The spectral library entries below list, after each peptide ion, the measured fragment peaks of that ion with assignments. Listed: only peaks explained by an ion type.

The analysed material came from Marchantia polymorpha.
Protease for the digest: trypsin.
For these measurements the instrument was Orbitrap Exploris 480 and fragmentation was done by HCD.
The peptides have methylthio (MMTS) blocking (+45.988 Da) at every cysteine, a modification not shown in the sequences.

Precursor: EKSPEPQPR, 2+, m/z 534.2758
1. 240.134|0.58 = b2-18
2. 255.146|0.07 = y2-17
3. 258.145|0.14 = b2
4. 272.172|0.11 = y2
5. 327.166|0.15 = b3-18
6. 345.177|0.28 = b3
7. 362.193|0.14 = y6^2
8. 497.283|0.50 = y4
9. 626.321|0.08 = y5
10. 723.377|1.00 = y6
11. 810.406|0.66 = y7
Confidence: very high, 99%

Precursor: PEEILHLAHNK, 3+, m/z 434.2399
1. 129.102|1.00 = y1-18
2. 130.086|0.42 = y1-17
3. 147.113|0.42 = y1
4. 181.108|0.09 = int(AH-28)
5. 199.107|0.85 = a2
6. 209.092|0.16 = b2-18
7. 209.103|0.24 = int(AH)
8. 215.139|0.26 = int(EI-28)
9. 223.155|0.16 = int(LH-28)
10. 227.102|0.57 = b2
11. 231.097|0.23 = int(EE-28)
12. 241.082|0.12 = int(EE-18)
13. 243.132|0.15 = int(EI)
14. 244.129|0.19 = y2-17
15. 251.150|0.30 = int(LH)
16. 252.109|0.22 = int(HN)
17. 259.092|0.66 = int(EE)
18. 261.155|0.62 = y2
19. 322.187|0.37 = int(HLA)
20. 323.145|0.10 = int(AHN)
21. 351.688|0.11 = y6-17^2
22. 354.165|0.10 = int(EEI-18)
23. 356.145|0.91 = b3
24. 364.234|0.15 = int(ILH)
25. 372.176|0.26 = int(EEI)
26. 381.187|0.19 = y3-17
27. 398.214|0.45 = y3
28. 436.230|0.11 = int(LAHN)
29. 441.233|0.22 = a4
30. 459.246|0.10 = int(HLAH)
31. 469.227|0.39 = b4
32. 469.254|0.37 = y4
33. 473.285|0.11 = y8^2
34. 528.801|0.11 = y9-18^2
35. 537.805|0.13 = y9^2
36. 565.308|0.16 = y5-17
37. 582.336|0.56 = y5
38. 593.322|0.15 = y10-18^2
39. 602.328|0.21 = y10^2
40. 702.368|0.14 = y6-17
41. 719.391|0.61 = y6
42. 832.474|0.38 = y7
43. 903.492|0.14 = b8
Confidence: high, 90%

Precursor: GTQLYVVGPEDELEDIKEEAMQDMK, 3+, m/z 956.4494
1. 129.102|0.22 = y1-18
2. 136.075|0.31 = immonium Y
3. 141.065|0.46 = b2-18
4. 147.113|0.17 = y1
5. 269.124|0.78 = b3-18
6. 278.153|0.62 = y2
7. 284.123|0.15 = int(GPE)
8. 287.134|0.46 = b3
9. 342.129|0.14 = int(PED)
10. 393.179|0.26 = y3
11. 399.151|0.18 = int(GPED)
12. 400.219|0.40 = b4
13. 419.227|0.30 = int(YVVG)
14. 521.238|0.13 = y4
15. 563.282|0.22 = b5
16. 644.340|0.18 = b6-18
17. 652.279|0.20 = y5
18. 662.347|0.23 = b6
19. 723.314|0.19 = y6
20. 852.357|0.19 = y7
21. 981.399|0.26 = y8
22. 1025.446|0.22 = y17^2
23. 1025.951|0.49 = y17^2+i
24. 1053.961|0.66 = y18^2
25. 1054.464|1.00 = y18^2+i
26. 1103.493|0.32 = y19^2
27. 1103.997|0.55 = y19^2+i
28. 1109.494|0.46 = y9
29. 1222.581|0.27 = y10
30. 1337.608|0.33 = y11
31. 1466.654|0.26 = y12
32. 1467.652|0.28 = y12+i
33. 1579.731|0.16 = y13
34. 1580.734|0.19 = y13+i
Confidence: very high, 99%

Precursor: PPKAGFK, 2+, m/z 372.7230
1. 120.080|0.02 = immonium F
2. 129.102|0.02 = y1-18
3. 130.086|0.02 = y1-17
4. 147.113|0.02 = y1
5. 167.118|0.02 = a2
6. 195.112|0.02 = b2
7. 277.153|0.02 = y2-17
8. 294.181|0.01 = y2
9. 324.197|0.28 = y6^2
10. 434.239|0.04 = b5-17
11. 451.265|0.36 = b5
12. 550.333|0.34 = y5
13. 630.359|0.05 = y6-17
14. 647.386|1.00 = y6
Confidence: high, 85%
Could also be: PPGAFKK (very low, 5%)

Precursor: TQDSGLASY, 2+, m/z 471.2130
1. 131.081|0.03 = int(AS-28)
2. 136.075|0.57 = immonium Y
3. 159.076|0.07 = int(AS)
4. 182.081|1.00 = y1
5. 202.119|0.02 = a2
6. 212.103|0.04 = b2-18
7. 213.086|0.02 = b2-17
8. 230.113|0.15 = b2
9. 242.077|0.09 = int(DSG-18)
10. 244.093|0.06 = int(QD)
11. 251.102|0.11 = y2-18
12. 258.144|0.07 = int(SGL)
13. 260.087|0.09 = int(DSG)
14. 269.113|0.46 = y2
15. 322.139|0.19 = y3-18
16. 327.130|0.02 = b3-18
17. 329.182|0.03 = int(SGLA)
18. 331.124|0.03 = int(QDS)
19. 345.140|0.10 = b3
20. 373.171|0.07 = int(DSGL)
21. 388.145|0.02 = int(QDSG)
22. 414.160|0.02 = b4-18
23. 432.172|0.02 = b4
24. 489.193|0.07 = b5
25. 492.245|0.02 = y5-18
26. 574.281|0.06 = a6
27. 584.266|0.06 = b6-18
28. 602.277|0.06 = b6
29. 655.303|0.04 = b7-18
30. 694.306|0.02 = y7-18
Confidence: very high, 99%